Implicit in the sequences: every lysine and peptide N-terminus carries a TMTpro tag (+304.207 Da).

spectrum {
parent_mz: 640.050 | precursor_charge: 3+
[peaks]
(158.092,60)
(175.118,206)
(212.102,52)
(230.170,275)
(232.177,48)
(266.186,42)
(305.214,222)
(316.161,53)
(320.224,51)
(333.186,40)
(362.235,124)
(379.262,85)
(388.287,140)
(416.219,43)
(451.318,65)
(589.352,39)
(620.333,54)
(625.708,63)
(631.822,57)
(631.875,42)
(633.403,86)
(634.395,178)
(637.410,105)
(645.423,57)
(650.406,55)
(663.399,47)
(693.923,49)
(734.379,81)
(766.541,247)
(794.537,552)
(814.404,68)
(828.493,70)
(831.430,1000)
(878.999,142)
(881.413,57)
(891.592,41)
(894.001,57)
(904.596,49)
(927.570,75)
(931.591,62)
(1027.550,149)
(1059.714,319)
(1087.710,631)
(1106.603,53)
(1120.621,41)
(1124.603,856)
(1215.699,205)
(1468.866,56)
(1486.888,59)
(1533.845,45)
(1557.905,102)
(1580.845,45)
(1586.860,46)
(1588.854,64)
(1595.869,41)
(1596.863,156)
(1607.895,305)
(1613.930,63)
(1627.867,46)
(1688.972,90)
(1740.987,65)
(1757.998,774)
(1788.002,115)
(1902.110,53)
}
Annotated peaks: y1 +R 175.118, y3 +SA 333.186, y6 +STV 620.333, y7 +N 734.379, y8 +P 831.430, y8^2 416.219, y10 +PV 1027.550, y11 +P 1124.603, b1 +G 362.235, b2 +K 794.537, b3 +P 891.592, b5 +PV 1087.710, b9 1486.888, y1-NH3 158.092, y3-NH3 316.161, y8-NH3 814.404, b9-H2O 1468.866, a2 766.541, a5 1059.714, internal PN 212.102, whole tag 305.214
Leading candidate: GKPPVPNSTVSAR
ID confidence: high
Modifications: only the fixed ones | Theoretical neutral mass: 1917.1293 Da | Explained intensity: 53% | Backbone bonds with an ion: 9 of 12 | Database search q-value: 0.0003 | Protein match: Treacle protein (Tcof1, O08784) | Protein positions: 715-727 | Observed mass: 1917.128 Da | Residues the ladder does not order: P4-V5, S8-T9, S11-A12

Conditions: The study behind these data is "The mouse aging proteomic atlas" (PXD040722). In terms of species, the sample is from Mus musculus. Recorded for this sample: strain: C57BL/6J; genotype: wild type; mixed in run: ages 6, 15, 24 and 30 months. The proteins underwent trypsin digestion. The instrument was Orbitrap Fusion Lumos.